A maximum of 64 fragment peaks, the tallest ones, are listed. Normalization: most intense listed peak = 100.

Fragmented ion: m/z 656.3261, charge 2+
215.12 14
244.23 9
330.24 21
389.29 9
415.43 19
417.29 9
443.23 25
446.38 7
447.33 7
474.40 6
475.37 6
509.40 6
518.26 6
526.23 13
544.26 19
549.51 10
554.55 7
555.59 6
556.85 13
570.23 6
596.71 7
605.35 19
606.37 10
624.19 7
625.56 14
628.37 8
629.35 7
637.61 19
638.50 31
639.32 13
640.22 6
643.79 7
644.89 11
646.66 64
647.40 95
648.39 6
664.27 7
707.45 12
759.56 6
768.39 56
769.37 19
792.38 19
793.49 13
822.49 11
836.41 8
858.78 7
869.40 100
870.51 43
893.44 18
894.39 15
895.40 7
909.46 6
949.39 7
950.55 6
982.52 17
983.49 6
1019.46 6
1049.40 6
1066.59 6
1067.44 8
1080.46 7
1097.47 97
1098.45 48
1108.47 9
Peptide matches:
1) TIDITYDTNAGK (confidence 99%)
Modified residues: none; Error: +1.7 ppm; Explained intensity: 59%; Bond coverage: 8 of 11; Precursor neutral mass: 1310.638 Da; Stretches of unproven order: T1-I2, N9-A10, G11-K12
Peak labels: 389.29 y4, 605.35 y6, 768.39 y7, 869.40 y8, 982.52 y9, 1097.47 y10, 549.51 y10^2, 215.12 b2, 330.24 b3, 443.23 b4, 544.26 b5, 707.45 b6, 822.49 b7, 1108.47 b10, 526.23 b5-18, 1019.46 b9-18, 647.40 precursor-18^2, 606.37 y6+i, 769.37 y7+i, 870.51 y8+i, 983.49 y9+i, 1098.45 y10+i

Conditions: The study covers Bathymodiolus thermophilus and Bathymodiolus azoricus. Recorded for this sample: material: gill tissue. enzyme=trypsin. Expect fragment mass errors of up to 0.5 m/z.